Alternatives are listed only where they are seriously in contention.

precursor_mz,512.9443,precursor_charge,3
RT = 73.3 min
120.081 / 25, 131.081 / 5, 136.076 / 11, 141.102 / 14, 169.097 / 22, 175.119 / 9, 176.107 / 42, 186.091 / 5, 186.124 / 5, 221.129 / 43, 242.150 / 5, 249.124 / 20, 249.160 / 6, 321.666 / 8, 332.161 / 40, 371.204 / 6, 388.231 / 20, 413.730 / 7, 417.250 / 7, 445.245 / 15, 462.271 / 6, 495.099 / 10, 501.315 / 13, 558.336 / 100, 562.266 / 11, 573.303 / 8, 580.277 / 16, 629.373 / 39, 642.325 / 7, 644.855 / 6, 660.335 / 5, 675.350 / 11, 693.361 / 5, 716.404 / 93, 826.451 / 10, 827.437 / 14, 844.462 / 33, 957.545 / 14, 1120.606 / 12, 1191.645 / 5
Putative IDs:
* FTPAYLQSAGLNVR 0.99
Modifications: none
Backbone bonds with an ion: 11 of 13
From protein: Chloroplast phosphoenolpyruvate/phosphate translocator (KIW84_053379, A4UTS3)
Taxon: Pisum sativum
Order taken from the database: F1-T2, N12-V13
Assignments: imm. F at 120.08 | imm. Y at 136.08 | int PA-CO at 141.10 | int PA at 169.10 | y1+ at 175.12 | a2+ at 221.13 | int LQ at 242.15 | b2+ at 249.12 | int PAY at 332.16 | y3-NH3+ at 371.20 | y3+ at 388.23 | y8-H2O++ at 413.73 | int PAYL at 445.25 | y4+ at 501.32 | y5+ at 558.34 | b5-H2O+ at 562.27 | int PAYLQ at 573.30 | b5+ at 580.28 | y6+ at 629.37 | y12++ at 644.86 | int PAYLQS at 660.34 | b6-H2O+ at 675.35 | b6+ at 693.36 | y7+ at 716.40 | y8-H2O+ at 826.45 | y8-NH3+ at 827.44 | y8+ at 844.46 | y9+ at 957.55 | y10+ at 1120.61 | y11+ at 1191.65

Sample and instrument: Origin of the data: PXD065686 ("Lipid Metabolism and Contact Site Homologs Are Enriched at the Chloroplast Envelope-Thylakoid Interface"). Species sampled: Lathyrus oleraceus. Conditions of this sample: material: chloroplast membrane fraction; extract: sucrose gradient membrane fraction, in-gel tryptic digest. Cleavage enzyme: trypsin. MS instrument: Orbitrap Eclipse.